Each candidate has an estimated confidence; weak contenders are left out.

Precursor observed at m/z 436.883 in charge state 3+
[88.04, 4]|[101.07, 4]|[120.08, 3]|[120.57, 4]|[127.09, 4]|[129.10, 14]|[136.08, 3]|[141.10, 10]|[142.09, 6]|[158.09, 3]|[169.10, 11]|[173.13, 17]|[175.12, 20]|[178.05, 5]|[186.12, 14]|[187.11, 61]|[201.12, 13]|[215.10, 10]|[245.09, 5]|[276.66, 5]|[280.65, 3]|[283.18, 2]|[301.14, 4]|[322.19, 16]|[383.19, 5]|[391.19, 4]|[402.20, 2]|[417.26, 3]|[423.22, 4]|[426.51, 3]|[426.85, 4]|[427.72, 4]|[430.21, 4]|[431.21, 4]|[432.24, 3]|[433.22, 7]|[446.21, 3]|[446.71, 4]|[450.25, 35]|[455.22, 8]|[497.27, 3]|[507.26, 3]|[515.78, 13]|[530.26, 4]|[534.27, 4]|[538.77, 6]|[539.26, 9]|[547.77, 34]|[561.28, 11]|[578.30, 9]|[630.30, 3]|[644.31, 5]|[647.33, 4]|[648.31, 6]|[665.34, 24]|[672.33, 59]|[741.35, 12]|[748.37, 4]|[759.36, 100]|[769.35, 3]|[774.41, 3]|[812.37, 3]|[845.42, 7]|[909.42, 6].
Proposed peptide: DVK[Carbamidomethyl]PM[Oxidation]SQQFR 90%
PTMs: carbamidomethylation on K3 and oxidation on M5
Formula: C55H89N17O18S
Share of listed intensity explained: 52%
Backbone bonds with an ion: 8 of 9
Source protein: Zinc finger protein sdc-3 (sdc-3, P34706)
Order taken from the database: D1-V2
Ions assigned: a1 (88.04); Imm-Q (101.07); Imm-F (120.08); y1-NH3 (158.09); y1 (175.12); a2 (187.11); b2 (215.10); internal PM[Oxidation] (245.09); internal K[Carbamidomethyl]P (283.18); y2 (322.19); b3-NH3 (383.19); y7-CH4SO++ (423.22); internal K[Carbamidomethyl]PM[Oxidation] (430.21); precursor-NH3+++ (431.21); y3-H2O (432.24); y3-NH3 (433.22); y7-H2O++ (446.21); y7-NH3++ (446.71); y3 (450.25); y7++ (455.22); b4 (497.27); y8-CH4SO++ (515.78); y8-H2O++ (538.77); y8-NH3++ (539.26); y8++ (547.77); y4-NH3 (561.28); y4 (578.30); b5 (644.31); y5-H2O (647.33); y5-NH3 (648.31); y5 (665.34); y6-CH4SO (748.37); y6 (812.37); y7-CH4SO (845.42); y7 (909.42)

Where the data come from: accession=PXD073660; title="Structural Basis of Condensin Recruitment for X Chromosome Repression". Species: Caenorhabditis elegans. The sample: treatment: BS3 cross-linking; dose: 0.5 mM BS3; extract: in-gel trypsin digest of cross-linked bands. The sample was digested using trypsin. Spectra were acquired on Orbitrap Ascend.